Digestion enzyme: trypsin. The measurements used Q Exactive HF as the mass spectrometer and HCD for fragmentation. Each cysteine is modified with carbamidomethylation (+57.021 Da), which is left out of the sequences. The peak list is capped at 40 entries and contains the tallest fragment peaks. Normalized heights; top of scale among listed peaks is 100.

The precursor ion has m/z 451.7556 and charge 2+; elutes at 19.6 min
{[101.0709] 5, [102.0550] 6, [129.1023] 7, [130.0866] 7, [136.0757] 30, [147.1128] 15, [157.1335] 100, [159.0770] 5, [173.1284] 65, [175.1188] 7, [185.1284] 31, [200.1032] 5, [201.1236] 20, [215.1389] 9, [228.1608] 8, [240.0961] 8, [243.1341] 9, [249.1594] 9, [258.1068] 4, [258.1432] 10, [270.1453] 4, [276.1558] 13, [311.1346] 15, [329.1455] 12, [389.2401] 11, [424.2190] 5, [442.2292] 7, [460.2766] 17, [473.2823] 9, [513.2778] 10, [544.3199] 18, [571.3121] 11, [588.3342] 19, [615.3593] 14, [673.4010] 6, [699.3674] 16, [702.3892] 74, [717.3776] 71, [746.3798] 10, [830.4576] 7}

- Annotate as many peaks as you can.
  {"imm(Q)": 101.0709, "a2": 173.1284, "y1": 175.1188, "b2": 201.1236, "b3-18": 270.1453, "y4": 473.2823, "y5": 544.3199, "y6": 615.3593, "y7": 702.3892}

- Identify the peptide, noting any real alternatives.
  SLSAAQLGR
Est. probability: 95%
Likely interfering peptide: ALEQALEK, charge 2, m/z 451.25; its peaks: y1 147.1128, b2 185.1284, y2 276.1558, y3 389.2401, b4 442.2292, y4 460.2766, y5 588.3342, y6 717.3776, y7 830.4576